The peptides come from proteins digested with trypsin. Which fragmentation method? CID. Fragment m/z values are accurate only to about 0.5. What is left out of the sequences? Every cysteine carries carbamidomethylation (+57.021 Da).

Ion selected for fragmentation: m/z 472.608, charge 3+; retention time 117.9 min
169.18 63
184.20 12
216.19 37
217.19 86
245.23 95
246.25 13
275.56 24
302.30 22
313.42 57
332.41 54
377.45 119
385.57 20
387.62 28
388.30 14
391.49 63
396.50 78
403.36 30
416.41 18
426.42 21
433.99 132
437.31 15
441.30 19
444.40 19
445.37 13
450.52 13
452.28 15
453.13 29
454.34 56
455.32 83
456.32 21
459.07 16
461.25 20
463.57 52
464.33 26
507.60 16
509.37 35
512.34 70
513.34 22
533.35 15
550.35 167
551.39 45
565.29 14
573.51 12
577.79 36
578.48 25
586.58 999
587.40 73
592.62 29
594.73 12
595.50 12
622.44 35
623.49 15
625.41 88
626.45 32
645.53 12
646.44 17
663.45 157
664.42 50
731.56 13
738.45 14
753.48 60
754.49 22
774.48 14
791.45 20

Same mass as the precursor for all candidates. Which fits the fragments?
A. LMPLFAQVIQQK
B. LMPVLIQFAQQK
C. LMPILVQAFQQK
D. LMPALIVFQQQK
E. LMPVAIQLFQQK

E, which is LMPVAIQLFQQK. The matched b and y ions number 5 for A, 5 for B, 6 for C, 6 for D and 14 for E.

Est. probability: 99%
Labelled peaks:
217.19	a2
245.23	b2
313.42	b6(2+)
377.45	b7(2+)
396.50	y6(2+)
403.36	y3
433.99	b8(2+)
512.34	b5
513.34	b5 13C
550.35	y4
551.39	y4 13C
586.58	y10(2+)
625.41	b6
663.45	y5
664.42	y5 13C
753.48	b7
754.49	b7 13C